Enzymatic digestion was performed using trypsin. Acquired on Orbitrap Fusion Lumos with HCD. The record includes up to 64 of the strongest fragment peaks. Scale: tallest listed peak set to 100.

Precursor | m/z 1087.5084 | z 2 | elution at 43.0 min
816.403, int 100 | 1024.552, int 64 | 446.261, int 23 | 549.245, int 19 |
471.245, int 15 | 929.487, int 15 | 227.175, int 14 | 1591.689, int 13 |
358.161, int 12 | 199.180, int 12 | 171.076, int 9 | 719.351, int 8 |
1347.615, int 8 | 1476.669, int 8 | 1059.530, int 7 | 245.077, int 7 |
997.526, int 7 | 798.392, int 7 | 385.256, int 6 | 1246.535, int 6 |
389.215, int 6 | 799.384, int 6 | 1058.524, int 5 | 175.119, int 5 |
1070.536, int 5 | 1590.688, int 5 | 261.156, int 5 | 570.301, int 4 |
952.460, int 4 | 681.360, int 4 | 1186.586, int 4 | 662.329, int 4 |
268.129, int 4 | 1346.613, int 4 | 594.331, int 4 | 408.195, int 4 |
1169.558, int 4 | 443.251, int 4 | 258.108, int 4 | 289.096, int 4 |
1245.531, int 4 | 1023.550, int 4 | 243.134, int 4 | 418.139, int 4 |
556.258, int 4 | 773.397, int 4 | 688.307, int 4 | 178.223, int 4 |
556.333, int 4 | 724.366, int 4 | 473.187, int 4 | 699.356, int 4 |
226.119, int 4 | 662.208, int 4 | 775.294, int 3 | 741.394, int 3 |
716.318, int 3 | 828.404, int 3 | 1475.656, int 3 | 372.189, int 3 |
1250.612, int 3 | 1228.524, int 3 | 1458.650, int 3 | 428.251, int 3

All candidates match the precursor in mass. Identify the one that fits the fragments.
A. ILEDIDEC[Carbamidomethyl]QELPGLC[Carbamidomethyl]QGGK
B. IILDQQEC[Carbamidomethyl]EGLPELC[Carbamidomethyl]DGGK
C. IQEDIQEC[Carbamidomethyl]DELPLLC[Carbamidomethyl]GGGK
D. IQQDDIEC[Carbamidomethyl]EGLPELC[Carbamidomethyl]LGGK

ILEDIDEC[Carbamidomethyl]QELPGLC[Carbamidomethyl]QGGK (A).

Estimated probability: 0.99
Marked peaks:
ion	m/z
a2	199.18
b2	227.18
int LE	243.13
int ED	245.08
int QE	258.11
y3	261.16
int C[Carbamidomethyl]Q	289.10
int LED	358.16
y4-NH3	372.19
y4	389.22
int EC[Carbamidomethyl]Q	418.14
a4	443.25
b4	471.25
int EDID	473.19
y5	549.25
int PGLC[Carbamidomethyl]Q	556.26
y6	662.33
b6	699.36
y7	719.35
y8-NH3	799.38
y8	816.40
b7	828.40
y9	929.49
y10	1058.52
y11-NH3	1169.56
y11	1186.59
b10	1245.53
b10 isotope	1246.54
y12	1346.61
y13	1475.66
y14	1590.69